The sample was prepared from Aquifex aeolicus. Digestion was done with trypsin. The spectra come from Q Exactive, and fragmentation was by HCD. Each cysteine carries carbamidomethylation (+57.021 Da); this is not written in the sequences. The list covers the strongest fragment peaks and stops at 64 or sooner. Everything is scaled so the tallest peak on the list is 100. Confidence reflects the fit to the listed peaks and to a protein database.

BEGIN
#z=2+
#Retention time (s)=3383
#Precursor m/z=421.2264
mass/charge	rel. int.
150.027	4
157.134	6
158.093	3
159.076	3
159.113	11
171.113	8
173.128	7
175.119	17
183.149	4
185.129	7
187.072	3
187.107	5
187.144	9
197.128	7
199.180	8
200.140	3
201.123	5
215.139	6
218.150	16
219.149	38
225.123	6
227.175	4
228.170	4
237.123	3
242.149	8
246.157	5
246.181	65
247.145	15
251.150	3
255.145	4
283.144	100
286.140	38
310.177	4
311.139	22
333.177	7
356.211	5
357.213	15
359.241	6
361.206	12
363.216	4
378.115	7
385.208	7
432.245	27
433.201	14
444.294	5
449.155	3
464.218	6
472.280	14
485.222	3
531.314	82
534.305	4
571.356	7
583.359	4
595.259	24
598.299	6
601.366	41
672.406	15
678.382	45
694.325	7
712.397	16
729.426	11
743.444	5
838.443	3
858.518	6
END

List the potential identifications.
YFVADVK, 99%

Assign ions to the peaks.
a2 at 283.144, y5 at 531.314, y2 at 246.181, y6 at 678.382, int(VAD) at 286.140, int(FV-28) at 219.149, y4 at 432.245, b2 at 311.139, int(FV) at 247.145, y3 at 361.206, int(VA) at 171.113, int(VADV) at 385.208, y2-18 at 228.170, int(AD) at 187.072, int(AD-28) at 159.076

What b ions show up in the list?
b2.

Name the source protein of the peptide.
Ferredoxin oxidoreductase 2 subunit ForD (forD2, O67232), residues 2 to 8.